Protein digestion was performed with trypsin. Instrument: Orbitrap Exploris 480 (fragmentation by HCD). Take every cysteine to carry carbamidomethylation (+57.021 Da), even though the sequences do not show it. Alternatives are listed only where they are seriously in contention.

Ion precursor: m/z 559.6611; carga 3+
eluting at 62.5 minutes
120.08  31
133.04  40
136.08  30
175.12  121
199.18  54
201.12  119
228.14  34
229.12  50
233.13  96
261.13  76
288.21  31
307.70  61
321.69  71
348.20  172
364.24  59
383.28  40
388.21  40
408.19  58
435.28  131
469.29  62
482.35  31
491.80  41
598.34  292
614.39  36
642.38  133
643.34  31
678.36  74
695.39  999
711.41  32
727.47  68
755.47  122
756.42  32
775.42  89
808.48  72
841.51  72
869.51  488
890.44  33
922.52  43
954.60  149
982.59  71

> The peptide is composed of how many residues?
13 residues.

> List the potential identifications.
LLRVCLNLPYFLR
Match probability: 0.99

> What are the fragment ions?
y5 (695.39), b7 (869.51), y4 (598.34), y5++ (348.20), a8 (954.60), b5 (642.38), y3 (435.28), b6 (755.47), y1 (175.12), internal PY-CO (233.13), internal PY (261.13), y5-NH3 (678.36), a7 (841.51), y6 (808.48), b8 (982.59), b5++ (321.69), a6 (727.47), internal PYF (408.19), a2 (199.18), y7 (922.52), b8++ (491.80), imm C(cam) (133.04), b3 (383.28), a5 (614.39), internal LN (228.14), y2 (288.21), imm F (120.08), b4 (482.35), imm Y (136.08)

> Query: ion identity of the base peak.
The annotation at m/z 695.39 is y5, which stands for the last 5 residues (PYFLR), charge 1+.

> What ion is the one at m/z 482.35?
m/z 482.35 corresponds to b4, i.e. the first 4 residues (LLRV), charge 1+.